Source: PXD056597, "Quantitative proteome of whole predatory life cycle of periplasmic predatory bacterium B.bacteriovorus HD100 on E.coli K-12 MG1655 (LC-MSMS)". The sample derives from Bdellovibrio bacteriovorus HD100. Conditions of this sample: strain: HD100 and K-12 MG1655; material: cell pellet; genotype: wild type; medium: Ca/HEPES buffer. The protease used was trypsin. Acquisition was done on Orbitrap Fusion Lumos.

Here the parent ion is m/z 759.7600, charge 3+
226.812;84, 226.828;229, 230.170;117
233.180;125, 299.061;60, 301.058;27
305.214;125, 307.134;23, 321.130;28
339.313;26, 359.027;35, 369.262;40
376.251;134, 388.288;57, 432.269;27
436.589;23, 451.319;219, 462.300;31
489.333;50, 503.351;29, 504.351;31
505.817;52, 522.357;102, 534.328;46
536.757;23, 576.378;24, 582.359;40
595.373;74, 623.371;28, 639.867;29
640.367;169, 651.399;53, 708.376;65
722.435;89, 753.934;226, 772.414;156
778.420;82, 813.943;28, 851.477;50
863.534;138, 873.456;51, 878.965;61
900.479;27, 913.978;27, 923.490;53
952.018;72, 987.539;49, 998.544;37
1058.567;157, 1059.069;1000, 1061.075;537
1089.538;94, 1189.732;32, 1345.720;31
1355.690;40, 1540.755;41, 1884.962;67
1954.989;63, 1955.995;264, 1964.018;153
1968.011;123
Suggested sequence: (tmtpro)-K(tmtpro)WSGPDFEAEAK(tmtpro)
Match probability: 99%
Chemical formula: C86[13C]21H164N18[15N]6O29; Share of listed intensity explained: 20%; Organism: Bdellovibrio bacteriovorus; Neutral mass: 2276.258 Da
Fragment matches:
305.214 whole tag
369.262 b1^2
451.319 y1
462.300 b2^2
505.817 b3^2
522.357 y2
534.328 b4^2
640.367 b6^2
651.399 y3
722.435 y4
778.420 b8^2
813.943 b9^2
851.477 y5
913.978 b11^2
998.544 y6
1540.755 y11